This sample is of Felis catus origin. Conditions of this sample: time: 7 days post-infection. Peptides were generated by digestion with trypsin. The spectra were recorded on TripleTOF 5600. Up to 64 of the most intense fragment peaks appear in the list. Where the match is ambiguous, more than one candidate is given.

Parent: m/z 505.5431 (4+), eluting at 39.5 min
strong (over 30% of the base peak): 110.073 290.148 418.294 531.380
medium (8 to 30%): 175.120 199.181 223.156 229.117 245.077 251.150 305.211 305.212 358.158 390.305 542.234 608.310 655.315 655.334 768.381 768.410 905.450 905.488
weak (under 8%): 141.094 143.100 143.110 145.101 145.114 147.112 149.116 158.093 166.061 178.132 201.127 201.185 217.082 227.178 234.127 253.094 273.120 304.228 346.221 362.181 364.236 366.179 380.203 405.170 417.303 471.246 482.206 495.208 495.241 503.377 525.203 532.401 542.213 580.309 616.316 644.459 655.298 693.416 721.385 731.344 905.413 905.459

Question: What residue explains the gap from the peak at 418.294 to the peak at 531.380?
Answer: For a gap of 113.086, the match is leucine or isoleucine (L/I), with residue mass 113.084.

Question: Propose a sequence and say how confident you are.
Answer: (+304.21)-LIILDEIHLLHDDR
Estimated confidence: 99%

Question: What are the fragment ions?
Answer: 418.29 is b(1), 290.15 is y(2), 110.07 is immonium H, 531.38 is b(2), 175.12 is y(1), 768.41 is y(6), 655.32 is y(5), 251.15 is internal IH, 305.21 is whole tag, 229.12 is internal LD, 542.23 is y(4), 223.16 is internal IH-CO, 390.31 is a(1), 358.16 is internal LDE, 245.08 is internal DE, 364.24 is internal IHL, 905.46 is y(7), 405.17 is y(3), 644.46 is b(3), 503.38 is a(2), 366.18 is internal LHD, 253.09 is internal HD, 217.08 is internal DE-CO, 158.09 is y(1)-NH3, 471.25 is internal ILDE, 525.20 is y(4)-NH3, 273.12 is y(2)-NH3

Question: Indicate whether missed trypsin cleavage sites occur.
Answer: Missed cleavages: none.

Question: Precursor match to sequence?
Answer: Theory gives m/z 505.5440; the error is then -1.7 ppm.

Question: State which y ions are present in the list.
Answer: y1, y2, y3, y4, y5, y6 and y7.

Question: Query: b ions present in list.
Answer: b1, b2 and b3.